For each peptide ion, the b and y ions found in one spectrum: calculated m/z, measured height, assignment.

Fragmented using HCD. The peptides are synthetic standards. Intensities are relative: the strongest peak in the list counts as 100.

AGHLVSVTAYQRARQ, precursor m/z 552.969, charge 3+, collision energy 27
147.08	1	y1
266.12	40	b3
374.21	1	y3
379.21	22	b4
478.28	9	b5
497.26	2	y8^2+
546.80	6	y9^2+
565.31	1	b6
590.32	46	y10^2+
639.85	100	y11^2+
696.39	76	y12^2+
764.92	3	y13^2+
765.43	2	b8
793.43	1	y14^2+

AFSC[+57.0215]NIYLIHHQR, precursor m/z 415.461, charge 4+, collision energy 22
219.11	8	b2
289.15	14	y4^2+
303.18	2	y2
306.14	3	b3
322.85	2	y7^3+
345.69	15	y5^2+
402.24	41	y6^2+
440.24	10	y3
451.90	3	y10^3+
480.91	7	y11^3+
483.77	100	y7^2+
529.93	2	y12^3+
540.31	7	y8^2+
577.30	12	y4
580.22	10	b5
597.33	11	y9^2+
677.35	2	y10^2+
690.38	6	y5
693.30	3	b6
720.86	2	y11^2+

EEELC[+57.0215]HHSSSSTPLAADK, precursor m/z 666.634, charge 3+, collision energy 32
147.11	34	y1
259.09	28	b2
262.14	50	y2
307.68	27	y6^2+
333.18	41	y3
358.20	4	y7^2+
388.14	13	b3
404.21	43	y4
468.19	3	b7^2+
501.22	2	b4
511.70	3	b8^2+
517.30	13	y5
555.22	2	b9^2+
598.74	6	b10^2+
600.80	19	y12^2+
614.35	100	y6
642.25	2	b11^2+
669.33	25	y13^2+
692.78	9	b12^2+
715.40	16	y7
749.34	37	y14^2+
797.84	6	b14^2+
798.31	5	b6
802.43	18	y8
805.88	26	y15^2+
870.40	31	y16^2+
889.46	20	y9
934.93	7	y17^2+
976.49	20	y10
1063.53	26	y11
1109.43	2	b9
1200.59	18	y12

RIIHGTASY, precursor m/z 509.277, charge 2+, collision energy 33
182.08	41	y1
260.67	37	b4^2+
269.11	44	y2
270.19	6	b2
289.18	53	b5^2+
339.71	100	b6^2+
375.22	46	b7^2+
383.28	30	b3
418.74	31	b8^2+
520.34	55	b4
577.36	17	b5
635.28	9	y6
678.40	17	b6
749.44	21	b7
836.47	9	b8